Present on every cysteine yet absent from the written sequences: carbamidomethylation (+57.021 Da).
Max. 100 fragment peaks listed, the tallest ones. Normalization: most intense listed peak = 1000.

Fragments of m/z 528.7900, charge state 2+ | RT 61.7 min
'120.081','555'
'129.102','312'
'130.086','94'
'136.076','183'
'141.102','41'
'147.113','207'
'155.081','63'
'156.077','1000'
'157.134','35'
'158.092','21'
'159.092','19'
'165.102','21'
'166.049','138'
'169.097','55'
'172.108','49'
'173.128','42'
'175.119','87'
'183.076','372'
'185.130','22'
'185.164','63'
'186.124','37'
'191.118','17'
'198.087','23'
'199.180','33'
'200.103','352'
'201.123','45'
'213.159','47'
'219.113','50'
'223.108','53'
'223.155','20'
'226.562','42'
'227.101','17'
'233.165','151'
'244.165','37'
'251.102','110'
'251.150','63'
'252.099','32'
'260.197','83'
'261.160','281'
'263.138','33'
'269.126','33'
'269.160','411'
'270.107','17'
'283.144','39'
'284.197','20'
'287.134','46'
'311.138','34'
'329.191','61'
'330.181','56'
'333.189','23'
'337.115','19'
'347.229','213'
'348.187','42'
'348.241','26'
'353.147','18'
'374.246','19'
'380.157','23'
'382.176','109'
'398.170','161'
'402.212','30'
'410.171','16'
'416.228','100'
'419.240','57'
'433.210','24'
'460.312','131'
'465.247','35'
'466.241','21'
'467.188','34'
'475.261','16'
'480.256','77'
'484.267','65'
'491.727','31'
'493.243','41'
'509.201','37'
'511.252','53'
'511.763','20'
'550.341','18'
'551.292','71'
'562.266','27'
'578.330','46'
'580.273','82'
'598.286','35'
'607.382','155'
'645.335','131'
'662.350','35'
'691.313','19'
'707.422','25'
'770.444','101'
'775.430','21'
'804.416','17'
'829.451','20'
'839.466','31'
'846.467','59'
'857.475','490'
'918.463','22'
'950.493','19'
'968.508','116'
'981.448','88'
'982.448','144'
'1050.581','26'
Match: AQSYFLSIK
P(correct): 0.99
Next best: none in contention
Molecular formula: C50H77N11O14 | Precursor error: +0.3 ppm | Intensity explained: 43% | Bond coverage: 7 of 8 | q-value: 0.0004 | From protein: TIGR00153 family protein (Ferpe_1754, H9UE64) | Organism: Fervidobacterium pennivorans
Ions assigned: 120.081 = imm(F), 129.102 = y1-H2O, 130.086 = y1-NH3, 136.076 = imm(Y), 147.113 = y1, 172.108 = a2, 183.076 = b2-NH3, 200.103 = b2, 260.197 = y2, 269.126 = b3-H2O, 270.107 = b3-NH3, 287.134 = b3, 347.229 = y3, 380.157 = internal SYF-H2O, 398.170 = internal SYF, 460.312 = y4, 484.267 = y8-H2O(2+), 511.252 = internal SYFL, 607.382 = y5, 770.444 = y6, 839.466 = y7-H2O, 857.475 = y7, 968.508 = y8-NH3
Likely interfering peptide: LVDHIPENLAFTGR [z=3] - 175.119 = y1, 213.159 = b2, 333.189 = y3, 465.247 = b4, 480.256 = y4, 551.292 = y5, 578.330 = b5, 918.463 = b8

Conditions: Source species: Fervidobacterium pennivorans DSM 9078. The study asks which enzymes the thermophilic anaerobe Fervidobacterium pennivorans DSM 9078 uses to degrade chicken feather keratin. Cells were grown with feather or glucose as the sole carbon source, and both the cellular proteome and the exoproteome were analysed by label-free shotgun proteomics. Conditions of this sample: strain: DSM 9078; genome: CP003260. Digestion enzyme: trypsin. Instrument | Orbitrap Exploris 480.